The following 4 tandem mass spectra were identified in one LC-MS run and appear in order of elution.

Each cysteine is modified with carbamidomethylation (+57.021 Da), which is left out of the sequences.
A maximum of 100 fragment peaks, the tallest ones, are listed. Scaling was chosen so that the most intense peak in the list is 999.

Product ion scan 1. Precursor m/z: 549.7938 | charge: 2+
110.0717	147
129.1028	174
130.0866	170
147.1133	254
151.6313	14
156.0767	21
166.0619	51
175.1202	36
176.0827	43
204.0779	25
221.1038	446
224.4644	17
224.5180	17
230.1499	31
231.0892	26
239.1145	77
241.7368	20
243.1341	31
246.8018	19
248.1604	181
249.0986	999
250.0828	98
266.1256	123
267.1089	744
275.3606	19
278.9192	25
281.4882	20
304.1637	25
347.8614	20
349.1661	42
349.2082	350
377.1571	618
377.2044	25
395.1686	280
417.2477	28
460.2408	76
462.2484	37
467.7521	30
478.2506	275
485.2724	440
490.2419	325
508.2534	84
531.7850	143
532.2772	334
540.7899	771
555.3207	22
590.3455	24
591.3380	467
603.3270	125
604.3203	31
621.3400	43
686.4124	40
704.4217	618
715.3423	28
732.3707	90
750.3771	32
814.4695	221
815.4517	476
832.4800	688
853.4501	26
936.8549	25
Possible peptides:
  EHQLLQ(deam)TTK (99%)
Chemical formula: C47H79N13O17
Calculated monoisotopic mass: 1097.5717 Da
Source protein: Thioredoxin domain-containing protein 9 (TXNDC9, O14530)
Assigned peaks:
249.10  b2-H2O
540.79  precursor-H2O++
267.11  b2
832.48  y7
377.16  b3-H2O
704.42  y6
815.45  y7-NH3
591.34  y5
485.27  y8++
349.21  y3
490.24  b4-H2O
395.17  b3
478.25  y4
147.11  y1
814.47  y7-H2O
248.16  y2
129.10  y1-H2O
130.09  y1-NH3
110.07  imm(H)
603.33  b5-H2O
266.13  internal HQ
732.37  b6-H2O
508.25  b4
239.11  a2
460.24  y4-H2O
621.34  b5
686.41  y6-H2O
750.38  b6
604.32  b5-NH3
243.13  internal LQ(deam)
230.15  y2-H2O

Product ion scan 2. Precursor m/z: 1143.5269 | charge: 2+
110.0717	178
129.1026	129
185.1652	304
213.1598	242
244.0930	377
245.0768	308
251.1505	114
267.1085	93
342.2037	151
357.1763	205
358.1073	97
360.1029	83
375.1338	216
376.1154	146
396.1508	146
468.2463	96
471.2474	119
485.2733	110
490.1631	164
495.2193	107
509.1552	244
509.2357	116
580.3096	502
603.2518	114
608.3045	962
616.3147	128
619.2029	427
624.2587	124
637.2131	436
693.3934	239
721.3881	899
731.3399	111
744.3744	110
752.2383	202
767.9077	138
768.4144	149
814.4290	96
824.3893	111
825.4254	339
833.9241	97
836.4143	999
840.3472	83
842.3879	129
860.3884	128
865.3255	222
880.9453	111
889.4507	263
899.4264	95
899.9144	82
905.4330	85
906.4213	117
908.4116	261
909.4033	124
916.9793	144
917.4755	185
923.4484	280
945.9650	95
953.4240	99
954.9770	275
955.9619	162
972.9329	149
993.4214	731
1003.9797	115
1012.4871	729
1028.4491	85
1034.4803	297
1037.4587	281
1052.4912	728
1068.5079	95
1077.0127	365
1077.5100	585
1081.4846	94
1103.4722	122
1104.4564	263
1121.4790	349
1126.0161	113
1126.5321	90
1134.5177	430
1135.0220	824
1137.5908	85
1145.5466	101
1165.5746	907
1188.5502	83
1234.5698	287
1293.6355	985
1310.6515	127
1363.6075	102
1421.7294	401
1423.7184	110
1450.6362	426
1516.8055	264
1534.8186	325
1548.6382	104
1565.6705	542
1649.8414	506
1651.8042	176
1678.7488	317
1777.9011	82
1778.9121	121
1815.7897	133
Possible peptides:
  LVEEHLDSEIQKLDQMDED (99%)
Chemical formula: C95H152N24O39S
Calculated monoisotopic mass: 2285.0369 Da
Source protein: Thioredoxin domain-containing protein 9 (TXNDC9, O14530)
Assigned peaks:
836.41  b7
1293.64  b11
608.30  b5
1165.57  b10
721.39  b6
1135.02  precursor-NH3++
993.42  y8
1012.49  b17++
1052.49  b9
1077.51  b18++ isotope
1565.67  y13
1649.84  b14
580.31  a5
637.21  y5
1134.52  precursor-H2O++
619.20  y5-H2O
1450.64  y12
1421.73  b12
244.09  internal DQ
1077.01  b18++
1121.48  y9
825.43  b14++
1534.82  b13
1678.75  y14
245.08  y2-H2O
185.17  a2
1034.48  b9-H2O
1234.57  y10
1037.46  y17++
923.45  b8
954.98  b16++
1516.81  b13-H2O
1104.46  y9-NH3
889.45  b15++
908.41  y15++
509.16  y4
213.16  b2
693.39  a6
865.33  y7
375.13  internal DQM
357.18  internal LDQ
752.24  y6
110.07  imm(H)
490.16  internal DQMD
342.20  b3
768.41  b13++ isotope
972.93  y16++
396.15  internal EEH
376.12  internal MDE
767.91  b13++
1103.47  y9-H2O
1778.91  b15 isotope
471.25  b4
509.24  internal EEHL
1003.98  b17-NH3++
251.15  internal HL
880.95  b15-NH3++
485.27  internal QKLD
495.22  internal VEEH
1548.64  y13-NH3
1363.61  y11
358.11  internal MDE-H2O
945.97  b16-H2O++
267.11  internal EH
1028.45  y17-H2O++
905.43  b8-H2O
360.10  y3-H2O
1777.90  b15

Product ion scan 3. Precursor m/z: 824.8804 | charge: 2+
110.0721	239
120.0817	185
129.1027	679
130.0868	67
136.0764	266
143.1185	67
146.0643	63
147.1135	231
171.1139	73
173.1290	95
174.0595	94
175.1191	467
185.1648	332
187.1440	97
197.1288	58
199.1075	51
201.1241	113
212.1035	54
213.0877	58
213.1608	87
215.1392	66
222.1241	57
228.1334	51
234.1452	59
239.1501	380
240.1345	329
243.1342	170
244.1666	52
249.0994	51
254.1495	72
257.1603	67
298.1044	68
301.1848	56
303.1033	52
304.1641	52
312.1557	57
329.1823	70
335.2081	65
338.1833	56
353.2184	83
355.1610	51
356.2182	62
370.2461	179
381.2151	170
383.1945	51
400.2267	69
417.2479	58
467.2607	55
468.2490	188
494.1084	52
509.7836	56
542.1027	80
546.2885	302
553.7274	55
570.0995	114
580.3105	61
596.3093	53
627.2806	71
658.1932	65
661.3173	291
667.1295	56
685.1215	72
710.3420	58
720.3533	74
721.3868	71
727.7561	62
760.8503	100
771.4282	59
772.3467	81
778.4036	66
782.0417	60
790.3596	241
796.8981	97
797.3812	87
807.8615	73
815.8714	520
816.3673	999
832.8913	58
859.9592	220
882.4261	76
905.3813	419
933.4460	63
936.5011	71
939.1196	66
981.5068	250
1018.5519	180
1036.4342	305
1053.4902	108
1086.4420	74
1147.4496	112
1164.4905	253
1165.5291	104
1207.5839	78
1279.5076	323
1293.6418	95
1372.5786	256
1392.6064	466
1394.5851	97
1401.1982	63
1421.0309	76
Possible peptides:
  QKLDQMDEDELER (99%)
Chemical formula: C66H109N19O28S
Calculated monoisotopic mass: 1647.7410 Da
Source protein: Thioredoxin domain-containing protein 9 (TXNDC9, O14530)
Assigned peaks:
816.37  precursor-NH3++
815.87  precursor-H2O++
175.12  y1
1392.61  y11
905.38  y7
239.15  b2-H2O
240.13  b2-NH3
1279.51  y10
1036.43  y8
546.29  y4
661.32  y5
1164.49  y9
790.36  y6
468.25  b4-NH3
370.25  b3
243.13  internal EL
1147.45  y9-NH3
760.85  y12++
353.22  b3-NH3
772.35  y6-H2O
1086.44  b9-NH3
400.23  y3-NH3
257.16  b2
215.14  internal EL-CO
417.25  y3
467.26  b4-H2O
596.31  b5-NH3
304.16  y2

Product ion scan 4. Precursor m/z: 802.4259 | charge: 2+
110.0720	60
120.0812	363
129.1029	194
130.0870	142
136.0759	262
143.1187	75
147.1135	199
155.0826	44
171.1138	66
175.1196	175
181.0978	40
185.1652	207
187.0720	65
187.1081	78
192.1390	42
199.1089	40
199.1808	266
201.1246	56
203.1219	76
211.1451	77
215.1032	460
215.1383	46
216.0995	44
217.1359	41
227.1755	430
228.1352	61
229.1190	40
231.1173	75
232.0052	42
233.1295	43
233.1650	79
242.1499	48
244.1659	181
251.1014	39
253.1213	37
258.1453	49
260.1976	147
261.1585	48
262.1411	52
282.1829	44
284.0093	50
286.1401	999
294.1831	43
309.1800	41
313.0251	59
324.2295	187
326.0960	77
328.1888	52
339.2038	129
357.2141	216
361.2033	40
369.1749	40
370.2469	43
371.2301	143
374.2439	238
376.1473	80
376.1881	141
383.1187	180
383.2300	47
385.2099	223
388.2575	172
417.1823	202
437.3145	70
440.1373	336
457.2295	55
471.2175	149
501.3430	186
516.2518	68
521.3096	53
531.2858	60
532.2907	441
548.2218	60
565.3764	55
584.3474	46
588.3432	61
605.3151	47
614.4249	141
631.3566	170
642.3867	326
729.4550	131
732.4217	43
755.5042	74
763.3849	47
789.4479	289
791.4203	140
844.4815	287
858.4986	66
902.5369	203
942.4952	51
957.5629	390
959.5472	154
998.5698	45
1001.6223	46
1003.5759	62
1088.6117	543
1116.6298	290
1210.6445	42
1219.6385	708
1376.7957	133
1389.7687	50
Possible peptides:
  VDAVMMLDDLLQLK (99%)
Chemical formula: C70H122N16O22S2
Calculated monoisotopic mass: 1602.8361 Da
Source protein: T-complex protein 1 subunit eta (CCT7, Q99832)
Assigned peaks:
286.14  b3
1219.64  y10
1088.61  y9
215.10  b2
957.56  y8
844.48  y7
385.21  b4
357.21  a4
417.18  internal DAVM
147.11  y1
129.10  y1-H2O
501.34  y4
388.26  y3
260.20  y2
371.23  y3-NH3
130.09  y1-NH3
614.42  y5
729.46  y6
187.11  a2
516.25  b5
457.23  internal LDDL
1389.77  y12
258.15  a3
370.25  y3-H2O

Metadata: Species: Homo sapiens. Note that fragmentation was by HCD.